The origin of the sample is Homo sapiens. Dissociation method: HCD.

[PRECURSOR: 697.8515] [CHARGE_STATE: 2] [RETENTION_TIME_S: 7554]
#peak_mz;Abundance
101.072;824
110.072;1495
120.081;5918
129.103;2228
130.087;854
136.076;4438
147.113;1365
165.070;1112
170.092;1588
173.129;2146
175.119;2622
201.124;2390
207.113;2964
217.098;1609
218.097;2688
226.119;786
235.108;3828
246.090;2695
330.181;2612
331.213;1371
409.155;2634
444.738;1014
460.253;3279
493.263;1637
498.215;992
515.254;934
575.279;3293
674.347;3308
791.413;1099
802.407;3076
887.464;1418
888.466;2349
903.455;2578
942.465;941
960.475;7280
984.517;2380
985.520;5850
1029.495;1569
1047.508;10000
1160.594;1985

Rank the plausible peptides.
FSLSGTQVDEGVR
Probability correct: 0.99

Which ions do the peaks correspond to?
1047.508	y10+
960.475	y9+
120.081	immonium F
235.108	b2+
674.347	y6+
575.279	y5+
460.253	y4+
802.407	y7+
207.113	a2+
175.119	y1+
330.181	b3-H2O+
903.455	y8+
201.124	int SL
173.129	int SL-CO
1160.594	y11+
217.098	b2-H2O+
1029.495	y10-H2O+
331.213	y3+
942.465	y9-H2O+
515.254	y10-H2O++
101.072	immonium Q

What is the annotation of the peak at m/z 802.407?
The ion y7+ accounts for m/z 802.407: the last 7 residues (QVDEGVR), charge 1+.

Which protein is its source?
Dihydropyrimidinase-related protein 3 (DPYSL3, Q14195), residues 538 to 550.

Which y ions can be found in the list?
y1, y3, y4, y5, y6, y7, y8, y9, y10 and y11.